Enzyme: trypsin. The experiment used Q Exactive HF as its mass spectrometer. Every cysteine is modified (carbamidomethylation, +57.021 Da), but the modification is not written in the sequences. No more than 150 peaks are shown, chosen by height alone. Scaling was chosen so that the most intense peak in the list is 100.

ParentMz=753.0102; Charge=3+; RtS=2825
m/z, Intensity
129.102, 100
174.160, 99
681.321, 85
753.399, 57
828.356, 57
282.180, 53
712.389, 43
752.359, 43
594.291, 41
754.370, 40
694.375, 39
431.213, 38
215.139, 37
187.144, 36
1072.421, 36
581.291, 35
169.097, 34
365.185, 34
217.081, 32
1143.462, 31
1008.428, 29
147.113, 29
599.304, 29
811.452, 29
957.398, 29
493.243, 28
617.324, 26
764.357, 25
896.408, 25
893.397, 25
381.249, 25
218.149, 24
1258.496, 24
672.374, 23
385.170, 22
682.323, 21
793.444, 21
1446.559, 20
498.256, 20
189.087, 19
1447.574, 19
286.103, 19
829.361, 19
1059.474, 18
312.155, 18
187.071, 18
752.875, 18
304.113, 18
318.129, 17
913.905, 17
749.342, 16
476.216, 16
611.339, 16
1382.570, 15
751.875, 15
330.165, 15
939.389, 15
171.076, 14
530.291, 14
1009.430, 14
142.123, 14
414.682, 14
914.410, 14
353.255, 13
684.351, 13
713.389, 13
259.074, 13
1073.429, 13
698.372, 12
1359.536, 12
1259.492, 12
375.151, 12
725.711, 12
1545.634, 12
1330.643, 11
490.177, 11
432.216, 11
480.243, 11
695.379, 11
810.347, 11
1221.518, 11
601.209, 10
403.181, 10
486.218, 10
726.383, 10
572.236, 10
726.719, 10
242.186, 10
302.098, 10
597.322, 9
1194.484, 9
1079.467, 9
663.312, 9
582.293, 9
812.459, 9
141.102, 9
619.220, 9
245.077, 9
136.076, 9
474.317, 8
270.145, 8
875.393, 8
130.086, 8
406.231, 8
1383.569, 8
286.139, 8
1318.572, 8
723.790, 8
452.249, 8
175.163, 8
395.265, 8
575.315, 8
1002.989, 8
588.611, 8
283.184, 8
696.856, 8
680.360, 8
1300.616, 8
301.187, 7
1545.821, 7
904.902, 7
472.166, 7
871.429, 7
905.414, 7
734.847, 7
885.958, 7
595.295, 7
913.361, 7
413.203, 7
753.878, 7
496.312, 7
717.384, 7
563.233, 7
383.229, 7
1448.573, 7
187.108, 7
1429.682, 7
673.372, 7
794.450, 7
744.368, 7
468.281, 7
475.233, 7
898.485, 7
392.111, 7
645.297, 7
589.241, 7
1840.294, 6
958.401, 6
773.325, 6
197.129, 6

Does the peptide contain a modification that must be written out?
Yes. On the peptide: oxidation on M15 and oxidation on M19.

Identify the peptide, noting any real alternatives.
LTDTPAIVSTDADEM(+15.99)STQM(+15.99)AK (confidence 99%)

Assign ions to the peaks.
147.113: y1
218.149: y2
365.185: y3
493.243: y4
594.291: y5
681.321: y6
828.356: y7
414.682: y7(2+)
957.398: y8
1072.421: y9
1143.462: y10
572.236: y10(2+)
1258.496: y11
1359.536: y12
1446.559: y13
723.790: y13(2+)
1545.634: y14
773.325: y14(2+)
913.905: y17(2+)
215.139: b2
330.165: b3
431.213: b4
599.304: b6
712.389: b7
811.452: b8
898.485: b9
1300.616: b13
129.102: y1-H2O
130.086: y1-NH3
301.187: y3-CH4SO
475.233: y4-H2O
476.216: y4-NH3
530.291: y5-CH4SO
617.324: y6-CH4SO
663.312: y6-H2O
764.357: y7-CH4SO
810.347: y7-H2O
893.397: y8-CH4SO
939.389: y8-H2O
1008.428: y9-CH4SO
1079.467: y10-CH4SO
563.233: y10-H2O(2+)
1194.484: y11-CH4SO
1382.570: y13-CH4SO
904.902: y17-H2O(2+)
197.129: b2-H2O
312.155: b3-H2O
413.203: b4-H2O
581.291: b6-H2O
694.375: b7-H2O
793.444: b8-H2O
187.144: a2
141.102: int. PA-CO
169.097: int. PA
171.076: int. ST-H2O
187.071: int. DA
187.108: int. VS
189.087: int. ST
217.081: int. TD
245.077: int. DE
270.145: int. TPA
282.180: int. PAI
286.103: int. STD-H2O
302.098: int. DAD
304.113: int. STD
318.129: int. TDT
375.151: int. STDA
381.249: int. PAIV
383.229: int. TPAI
385.170: int. DTPA
392.111: int. DEM(+15.99)
403.181: int. VSTD
468.281: int. PAIVS
283.184: int. PAI isotope
432.216: b4 isotope
582.293: b6-H2O isotope
595.295: y5 isotope
682.323: y6 isotope
695.379: b7-H2O isotope
713.389: b7 isotope
794.450: b8-H2O isotope
812.459: b8 isotope
829.361: y7 isotope
914.410: y17(2+) isotope
958.401: y8 isotope
1009.430: y9-CH4SO isotope
1073.429: y9 isotope
1259.492: y11 isotope
1383.569: y13-CH4SO isotope
1447.574: y13 isotope
1448.573: y13 2nd isotope

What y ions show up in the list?
y1, y2, y3, y4, y5, y6, y7, y8, y9, y10, y11, y12, y13, y14 and y17.

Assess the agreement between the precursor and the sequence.
The theoretical m/z is 753.0119, which gives an error of -2.2 ppm.

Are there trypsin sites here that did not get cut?
Count: 0.

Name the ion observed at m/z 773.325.
Peak m/z 773.325 -> y14(2+): the last 14 residues (VSTDADEMSTQMAK), charge 2+.